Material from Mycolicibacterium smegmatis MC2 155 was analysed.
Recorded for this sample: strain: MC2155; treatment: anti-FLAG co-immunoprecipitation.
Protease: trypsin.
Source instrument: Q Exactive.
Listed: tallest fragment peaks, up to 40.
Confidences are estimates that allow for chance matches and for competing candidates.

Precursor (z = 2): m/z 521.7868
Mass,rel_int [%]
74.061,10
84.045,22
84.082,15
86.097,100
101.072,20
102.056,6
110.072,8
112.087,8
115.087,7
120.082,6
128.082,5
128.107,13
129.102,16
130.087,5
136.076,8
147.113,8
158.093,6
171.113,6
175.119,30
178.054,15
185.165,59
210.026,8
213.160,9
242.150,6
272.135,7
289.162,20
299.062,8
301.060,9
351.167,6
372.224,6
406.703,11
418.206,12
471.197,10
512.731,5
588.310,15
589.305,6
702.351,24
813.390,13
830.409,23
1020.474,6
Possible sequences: {"VIQNGLENR": 0.99}
Modifications: none; Matched intensity: 69%; Bonds covered: 6 of 8; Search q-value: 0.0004; Source protein: Trehalose monomycolate exporter MmpL3 (mmpL3, A0QP27); Precursor neutral mass: 1041.559 Da; Order not fixed by the main ion series: V1-I2, G5-L6
Annotation:
y1 175.119
y2 289.162
y3 418.206
y5 588.310
y6 702.351
y7 830.409
b2 213.160
y1-NH3 158.093
y2-NH3 272.135
y7-NH3 813.390
y7-H2O²⁺ 406.703
a2 185.165
int. GL 171.113
int. IQ 242.150
imm. E-H2O 84.045
imm. L/I 86.097
imm. Q 101.072
imm. E 102.056
imm. R-NH3 112.087